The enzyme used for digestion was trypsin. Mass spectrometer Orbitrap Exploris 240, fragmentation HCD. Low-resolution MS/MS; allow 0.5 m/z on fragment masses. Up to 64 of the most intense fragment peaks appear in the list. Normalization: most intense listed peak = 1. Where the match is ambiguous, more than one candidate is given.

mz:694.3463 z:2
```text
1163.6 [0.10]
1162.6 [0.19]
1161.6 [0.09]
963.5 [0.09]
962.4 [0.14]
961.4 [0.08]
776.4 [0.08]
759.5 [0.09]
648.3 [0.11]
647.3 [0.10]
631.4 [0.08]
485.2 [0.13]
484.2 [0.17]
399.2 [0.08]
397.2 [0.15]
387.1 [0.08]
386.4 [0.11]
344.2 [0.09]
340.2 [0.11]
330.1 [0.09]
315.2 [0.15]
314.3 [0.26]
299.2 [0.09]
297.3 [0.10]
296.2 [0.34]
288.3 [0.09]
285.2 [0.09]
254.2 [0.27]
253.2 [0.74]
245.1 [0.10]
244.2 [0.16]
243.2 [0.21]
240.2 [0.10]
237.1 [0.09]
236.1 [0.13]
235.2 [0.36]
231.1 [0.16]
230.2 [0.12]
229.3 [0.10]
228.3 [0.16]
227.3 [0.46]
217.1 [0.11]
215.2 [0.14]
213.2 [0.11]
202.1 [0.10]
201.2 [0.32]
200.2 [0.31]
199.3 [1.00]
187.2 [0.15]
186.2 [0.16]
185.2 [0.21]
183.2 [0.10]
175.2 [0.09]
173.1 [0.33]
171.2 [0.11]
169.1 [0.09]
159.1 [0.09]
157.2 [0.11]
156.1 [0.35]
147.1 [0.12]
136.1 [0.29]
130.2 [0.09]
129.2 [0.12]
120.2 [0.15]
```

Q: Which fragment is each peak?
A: 156.1 [y1]; 253.2 [y2]; 340.2 [y3]; 397.2 [y4]; 484.2 [y5]; 647.3 [y6]; 776.4 [y7]; 961.4 [y9]; 1161.6 [y11]; 227.3 [b2]; 314.3 [b3]; 235.2 [y2-H2O]; 296.2 [b3-H2O]; 199.3 [a2]; 136.1 [imm. Y]

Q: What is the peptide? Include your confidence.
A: IISLGQEYSGSPH
Est. probability: 99%
Competing matches: none in contention

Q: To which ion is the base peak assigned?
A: Ion a2 is the peak at m/z 199.3: the first 2 residues (II), charge 1+, minus CO.